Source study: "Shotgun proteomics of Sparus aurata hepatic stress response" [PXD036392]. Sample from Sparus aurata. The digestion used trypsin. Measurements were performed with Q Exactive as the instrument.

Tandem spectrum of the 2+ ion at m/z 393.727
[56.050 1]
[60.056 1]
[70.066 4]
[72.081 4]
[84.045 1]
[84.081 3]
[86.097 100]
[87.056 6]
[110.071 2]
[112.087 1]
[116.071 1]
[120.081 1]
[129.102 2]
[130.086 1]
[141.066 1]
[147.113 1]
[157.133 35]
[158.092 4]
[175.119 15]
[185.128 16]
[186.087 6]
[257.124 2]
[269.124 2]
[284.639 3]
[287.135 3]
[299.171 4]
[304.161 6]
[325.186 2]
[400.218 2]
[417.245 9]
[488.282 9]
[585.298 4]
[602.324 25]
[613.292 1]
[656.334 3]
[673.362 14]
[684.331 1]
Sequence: LANAIER (0.99)
Mods: none | Elemental formula: C33H59N11O11 | Calculated mass: 785.4396 Da | Bonds covered: 6 of 6 | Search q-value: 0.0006 | Order not fixed by the main ion series: none
Matched peaks: 84.05 (imm(E-H2O)), 86.10 (imm(L/I)), 87.06 (imm(N)), 112.09 (imm(R-NH3)), 157.13 (a2), 158.09 (y1-NH3), 175.12 (y1), 185.13 (b2), 186.09 (internal AN), 257.12 (internal ANA), 287.14 (y2-NH3), 299.17 (b3), 304.16 (y2), 400.22 (y3-NH3), 417.25 (y3), 488.28 (y4), 585.30 (y5-NH3), 602.32 (y5), 656.33 (y6-NH3), 673.36 (y6)